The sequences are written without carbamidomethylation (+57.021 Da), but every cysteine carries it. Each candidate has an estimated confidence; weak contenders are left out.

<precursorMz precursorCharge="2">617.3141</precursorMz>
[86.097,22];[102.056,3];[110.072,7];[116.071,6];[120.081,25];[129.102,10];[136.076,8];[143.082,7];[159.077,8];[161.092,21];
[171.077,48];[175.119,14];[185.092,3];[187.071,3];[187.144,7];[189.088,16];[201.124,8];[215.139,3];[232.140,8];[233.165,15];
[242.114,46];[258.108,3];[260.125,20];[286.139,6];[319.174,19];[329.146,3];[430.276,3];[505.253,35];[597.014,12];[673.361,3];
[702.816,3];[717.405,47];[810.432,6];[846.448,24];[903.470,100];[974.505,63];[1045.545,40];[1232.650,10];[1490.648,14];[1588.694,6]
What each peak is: y1 at 175.119, y2 at 232.140, y3 at 319.174, y4 at 505.253, y6 at 717.405, y7 at 846.448, y8 at 903.470, y9 at 974.505, y10 at 1045.545, b2 at 189.088, b3 at 260.125, b2-H2O at 171.077, b3-H2O at 242.114, a2 at 161.092, internal AA at 143.082, internal SA at 159.077, internal GE at 187.071, internal AGE at 258.108, internal GEV at 286.139, internal AAGE at 329.146, imm(L/I) at 86.097, imm(E) at 102.056
ID: TSAAGEVLWSGR
ID confidence: 99%
Also possible: -
Mods: none
Formula: C53H84N16O18
Calculated monoisotopic mass: 1232.6149 Da
Share of listed intensity explained: 79%
Bonds covered: 9 of 11
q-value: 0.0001
From protein: Beta-hexosaminidase (BJF96_g4710, A0A2J8DRV9)
Observed mass: 1232.614 Da

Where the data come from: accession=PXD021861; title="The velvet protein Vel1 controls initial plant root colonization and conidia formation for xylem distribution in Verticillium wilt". Source species: Verticillium dahliae JR2. Sample conditions: strain: JR2; material: mycelium; medium: potato dextrose medium; time: 72 h growth; extract: GFP-Trap affinity pull-down. enzyme=trypsin. The instrument used was Q Exactive HF. Charge deconvolution was applied to those fragments whose charge was readable.